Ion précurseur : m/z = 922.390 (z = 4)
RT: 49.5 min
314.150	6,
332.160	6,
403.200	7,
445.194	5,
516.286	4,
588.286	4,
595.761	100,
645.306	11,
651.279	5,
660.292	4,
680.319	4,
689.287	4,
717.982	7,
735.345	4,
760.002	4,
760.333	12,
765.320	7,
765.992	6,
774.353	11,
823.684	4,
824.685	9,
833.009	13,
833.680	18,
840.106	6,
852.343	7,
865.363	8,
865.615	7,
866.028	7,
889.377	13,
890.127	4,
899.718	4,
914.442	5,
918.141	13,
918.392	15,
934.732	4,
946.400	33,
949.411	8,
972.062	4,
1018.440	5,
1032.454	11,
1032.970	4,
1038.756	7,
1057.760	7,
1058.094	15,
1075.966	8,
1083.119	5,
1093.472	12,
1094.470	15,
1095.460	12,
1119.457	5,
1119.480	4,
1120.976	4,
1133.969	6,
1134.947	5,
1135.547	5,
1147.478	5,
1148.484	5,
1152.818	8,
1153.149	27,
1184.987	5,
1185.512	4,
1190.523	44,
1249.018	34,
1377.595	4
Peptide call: MVTALGTHWHPEHFC(+57.02)C(+57.02)VSC(+57.02)GEPFGDEGFHER (confidence 99%)
Modified residues: carbamidomethylation on C15, carbamidomethylation on C16 and carbamidomethylation on C19
Elemental formula: C160H224N46O48S4
Monoisotopic mass: 3685.5384 Da
Explained intensity: 70%
Cleavages seen: 15 of 30
Fragment annotation:
314.150	6 (b3-H2O),
332.160	6 (b3),
403.200	7 (b4),
445.194	5 (y7++),
516.286	4 (b5),
588.286	4 (y4),
595.761	100 (y10++),
645.306	11 (y5),
651.279	5 (y11-H2O++),
660.292	4 (y11++),
680.319	4 (none),
689.287	4 (none),
717.982	7 (none),
735.345	4 (none),
760.002	4 (none),
760.333	12 (none),
765.320	7 (none),
765.992	6 (none),
774.353	11 (y6),
823.684	4 (none),
824.685	9 (none),
833.009	13 (b21+++),
833.680	18 (none),
840.106	6 (none),
852.343	7 (none),
865.363	8 (b22+++),
865.615	7 (none),
866.028	7 (none),
889.377	13 (y7),
890.127	4 (none),
899.718	4 (none),
914.442	5 (none),
918.141	13 (parent-NH3++++),
918.392	15 (parent-NH3++++ M+1),
934.732	4 (none),
946.400	33 (y8),
949.411	8 (none),
972.062	4 (none),
1018.440	5 (none),
1032.454	11 (b17++),
1032.970	4 (none),
1038.756	7 (y25+++),
1057.760	7 (y26+++),
1058.094	15 (y26+++ M+1),
1075.966	8 (b18++),
1083.119	5 (none),
1093.472	12 (y9),
1094.470	15 (y9 M+1),
1095.460	12 (y27+++),
1119.457	5 (none),
1119.480	4 (none),
1120.976	4 (none),
1133.969	6 (none),
1134.947	5 (none),
1135.547	5 (none),
1147.478	5 (none),
1148.484	5 (none),
1152.818	8 (y29+++),
1153.149	27 (y29+++ M+1),
1184.987	5 (none),
1185.512	4 (none),
1190.523	44 (y10),
1249.018	34 (b21++),
1377.595	4 (none)

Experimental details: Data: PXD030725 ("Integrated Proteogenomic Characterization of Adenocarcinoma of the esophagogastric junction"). The biological source of the sample is Homo sapiens. Recorded for this sample: material: esophagogastric junction tissue. Proteins were cut into peptides with trypsin. These spectra were measured on autoflex.